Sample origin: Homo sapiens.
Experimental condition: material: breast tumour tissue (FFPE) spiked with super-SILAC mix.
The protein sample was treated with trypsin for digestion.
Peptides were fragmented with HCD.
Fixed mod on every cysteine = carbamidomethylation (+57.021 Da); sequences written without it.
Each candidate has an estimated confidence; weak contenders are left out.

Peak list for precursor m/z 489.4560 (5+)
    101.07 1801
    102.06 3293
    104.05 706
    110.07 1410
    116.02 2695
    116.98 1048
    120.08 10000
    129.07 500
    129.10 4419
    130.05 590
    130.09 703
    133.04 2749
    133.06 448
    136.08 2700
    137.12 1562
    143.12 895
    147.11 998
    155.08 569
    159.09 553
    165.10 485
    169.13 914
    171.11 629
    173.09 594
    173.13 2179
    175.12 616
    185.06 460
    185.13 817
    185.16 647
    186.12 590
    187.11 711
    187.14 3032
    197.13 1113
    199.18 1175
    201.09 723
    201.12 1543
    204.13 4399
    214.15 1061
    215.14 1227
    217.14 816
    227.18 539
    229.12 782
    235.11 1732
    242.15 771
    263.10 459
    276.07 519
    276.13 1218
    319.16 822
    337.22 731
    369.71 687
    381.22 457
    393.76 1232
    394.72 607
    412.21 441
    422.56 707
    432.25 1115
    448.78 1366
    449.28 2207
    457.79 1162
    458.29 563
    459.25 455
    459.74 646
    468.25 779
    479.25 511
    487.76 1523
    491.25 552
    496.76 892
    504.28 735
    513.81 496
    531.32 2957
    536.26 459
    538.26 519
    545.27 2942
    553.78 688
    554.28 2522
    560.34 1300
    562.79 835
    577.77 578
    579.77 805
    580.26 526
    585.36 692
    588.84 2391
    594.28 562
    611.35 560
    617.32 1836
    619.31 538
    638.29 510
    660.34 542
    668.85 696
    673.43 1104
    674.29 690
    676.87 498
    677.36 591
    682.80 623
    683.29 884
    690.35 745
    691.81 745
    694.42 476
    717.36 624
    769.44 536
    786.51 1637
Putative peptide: QLKEHAVEGDCDFQLLKLDGK - 99%
Molecular formula: C106H171N29O35S
Calculated mass: 2442.2213 Da
Mass error: +9.1 ppm
Matched intensity: 65%
Protein: Alpha-2-HS-glycoprotein (AHSG, P02765)
Position in protein: 104-124
Stretches of unproven order: Q1-L2, K3-E8
Fragment ions:
101.07: a1
102.06: imm. E
110.07: imm. H
120.08: imm. F
129.10: y1-18
130.09: y1-17
133.04: imm. C(cam)
143.12: internal AV-28
147.11: y1
171.11: internal AV
186.12: y2-18
187.11: y2-17
199.18: internal LL-28
201.12: internal VE-28
204.13: y2
214.15: a2
227.18: internal LL
229.12: internal VE
235.11: internal DF-28
242.15: b2
263.10: internal DF
276.07: internal DC
276.13: internal FQ
319.16: y3
337.22: y6^2
393.76: y7^2
394.72: b7-18^2
432.25: y4
448.78: y8-18^2
449.28: y8-17^2
457.79: y8^2
459.25: b8-18^2
459.74: b8-17^2
468.25: b8^2
487.76: b9-18^2
496.76: b9^2
531.32: y9^2
545.27: b10-18^2
554.28: b10^2
560.34: y5
588.84: y10^2
619.31: b5-17
660.34: y11-17^2
668.85: y11^2
673.43: y6
682.80: b12-18^2
683.29: b12-17^2
690.35: b6-17
691.81: b12^2
717.36: y12-18^2
786.51: y7